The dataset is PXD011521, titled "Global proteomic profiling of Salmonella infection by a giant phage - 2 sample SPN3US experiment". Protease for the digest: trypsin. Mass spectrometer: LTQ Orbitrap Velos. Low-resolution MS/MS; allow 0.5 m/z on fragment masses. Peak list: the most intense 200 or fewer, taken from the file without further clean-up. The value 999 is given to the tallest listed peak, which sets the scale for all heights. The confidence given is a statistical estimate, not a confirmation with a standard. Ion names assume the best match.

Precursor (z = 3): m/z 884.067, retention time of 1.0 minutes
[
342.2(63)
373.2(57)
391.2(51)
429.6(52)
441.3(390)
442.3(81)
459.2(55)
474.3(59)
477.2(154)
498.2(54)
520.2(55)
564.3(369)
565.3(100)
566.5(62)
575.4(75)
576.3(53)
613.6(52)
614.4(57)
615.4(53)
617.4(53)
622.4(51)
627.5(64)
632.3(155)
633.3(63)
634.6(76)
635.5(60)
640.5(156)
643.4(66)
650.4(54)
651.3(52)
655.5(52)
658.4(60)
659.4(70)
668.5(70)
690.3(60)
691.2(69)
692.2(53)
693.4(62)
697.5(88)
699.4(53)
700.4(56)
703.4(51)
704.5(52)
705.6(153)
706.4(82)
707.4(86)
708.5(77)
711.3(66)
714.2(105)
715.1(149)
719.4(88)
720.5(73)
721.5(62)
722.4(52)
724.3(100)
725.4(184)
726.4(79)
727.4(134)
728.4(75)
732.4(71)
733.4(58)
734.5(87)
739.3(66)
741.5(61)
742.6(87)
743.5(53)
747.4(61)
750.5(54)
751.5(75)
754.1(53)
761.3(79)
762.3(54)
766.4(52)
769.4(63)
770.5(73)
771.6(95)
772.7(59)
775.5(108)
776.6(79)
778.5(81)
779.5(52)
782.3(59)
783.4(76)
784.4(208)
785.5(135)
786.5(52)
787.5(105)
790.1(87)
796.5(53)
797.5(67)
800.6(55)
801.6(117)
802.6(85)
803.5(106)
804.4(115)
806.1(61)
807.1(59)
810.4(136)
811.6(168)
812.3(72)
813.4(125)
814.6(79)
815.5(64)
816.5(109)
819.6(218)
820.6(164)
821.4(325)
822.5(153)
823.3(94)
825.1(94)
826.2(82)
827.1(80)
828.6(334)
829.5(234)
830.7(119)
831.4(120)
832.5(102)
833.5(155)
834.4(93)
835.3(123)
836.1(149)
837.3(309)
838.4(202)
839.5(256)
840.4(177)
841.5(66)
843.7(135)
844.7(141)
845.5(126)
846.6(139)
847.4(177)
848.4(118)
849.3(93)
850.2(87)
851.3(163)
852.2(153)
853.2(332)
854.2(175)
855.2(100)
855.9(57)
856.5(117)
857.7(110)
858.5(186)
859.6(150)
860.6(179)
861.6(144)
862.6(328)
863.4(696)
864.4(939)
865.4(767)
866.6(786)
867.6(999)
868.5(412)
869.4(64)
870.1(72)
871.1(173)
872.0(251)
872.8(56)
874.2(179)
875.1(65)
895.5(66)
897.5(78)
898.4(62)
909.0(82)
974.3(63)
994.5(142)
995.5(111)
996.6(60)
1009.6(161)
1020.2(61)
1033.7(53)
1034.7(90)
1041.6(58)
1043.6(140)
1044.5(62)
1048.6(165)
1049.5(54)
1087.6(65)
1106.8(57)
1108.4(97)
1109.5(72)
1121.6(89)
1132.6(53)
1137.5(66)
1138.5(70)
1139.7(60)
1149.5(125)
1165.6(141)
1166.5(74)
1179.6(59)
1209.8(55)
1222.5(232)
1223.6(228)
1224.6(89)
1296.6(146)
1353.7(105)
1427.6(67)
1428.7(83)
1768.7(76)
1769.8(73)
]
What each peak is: 477.2 y4; 564.3 y5 +S; 727.4 y6 +Y; 784.4 y7 +G; 441.3 y8^2 +P; 994.5 y9 +I; 1108.4 y10 +N; 1165.6 y11 +G; 1222.5 y12 +G; 1353.7 y13 +M; 801.6 y15^2 +TF; 909.0 y17^2 +SQ; 1009.6 y19^2 +SN; 391.2 b3 +M(ox)KD; 632.3 b5 +QL; 719.4 b6 +S; 833.5 b7 +N; 1048.6 b9 +SQ; 1149.5 b10 +T; 1296.6 b11 +F; 1427.6 b12 +M; 714.2 b12^2; 771.6 b14^2 +GG; 828.6 b15^2 +N; 1768.7 b16 +I; 1043.6 b19^2 +PGY; 459.2 y4-18; 863.4 y8-18; 864.4 y8-17; 565.3 y5 13C; 633.3 b5 13C; 728.4 y6 13C; 785.5 y7 13C; 834.4 b7 13C; 995.5 y9 13C; 1049.5 b9 13C; 1109.5 y10 13C; 1166.5 y11 13C; 1769.8 b16 13C
Ranking:
  M(ox)KDQLSNSQTFMGGNIPGYSSTNR as its M+1 isotope (highly likely)
Formula: C109H173N33O40S2; Calculated mass: 2648.1959 Da; Matched intensity: 26%; Precursor neutral mass: 2649.179 Da (M+1 peak); Order not shown by the fragments: M1-D3, Q4-L5, S8-Q9, S21-R24